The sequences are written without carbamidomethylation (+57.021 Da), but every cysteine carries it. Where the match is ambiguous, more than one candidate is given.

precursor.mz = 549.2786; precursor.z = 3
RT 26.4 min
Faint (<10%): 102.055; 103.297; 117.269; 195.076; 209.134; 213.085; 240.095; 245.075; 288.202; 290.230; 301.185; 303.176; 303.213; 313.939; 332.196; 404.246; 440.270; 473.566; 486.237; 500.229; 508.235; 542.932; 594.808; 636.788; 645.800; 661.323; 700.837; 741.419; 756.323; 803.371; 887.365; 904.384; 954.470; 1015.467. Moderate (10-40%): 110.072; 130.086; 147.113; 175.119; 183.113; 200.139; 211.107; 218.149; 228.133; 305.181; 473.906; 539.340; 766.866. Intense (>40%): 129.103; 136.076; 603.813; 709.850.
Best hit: INPDEREEMKVSAK
Reliability: 0.99
Modified residues: none
Molecular formula: C68H116N20O25S
Explained intensity: 62%
Cleavages seen: 9 of 13
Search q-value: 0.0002
Source protein: Glutamate--cysteine ligase regulatory subunit (GCLM, P48507)
Position in protein: 81-94
Neutral mass: 1644.814 Da
Order not shown by the fragments: E5-E8, M9-K10
Fragment annotation: Imm-E 102.055, y1-H2O 129.103, y1-NH3 130.086, y1 147.113, a2 200.139, b2-NH3 211.107, int. PD 213.085, y2 218.149, b2 228.133, int. DE 245.075, y3 305.181, y6++ 332.196, y4 404.246, y12+++ 473.566, y10-H2O++ 594.808, y10++ 603.813, y11++ 661.323, y12-H2O++ 700.837, y12++ 709.850, y13++ 766.866

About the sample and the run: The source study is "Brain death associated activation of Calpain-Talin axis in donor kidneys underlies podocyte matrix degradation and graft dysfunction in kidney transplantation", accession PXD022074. Source organism: Homo sapiens. Experimental condition: run type: fraction series; material: kidney cortex biopsy, pooled; fraction: gel slice 17. Proteins were subjected to digestion with trypsin. Analysis was carried out on Q Exactive HF.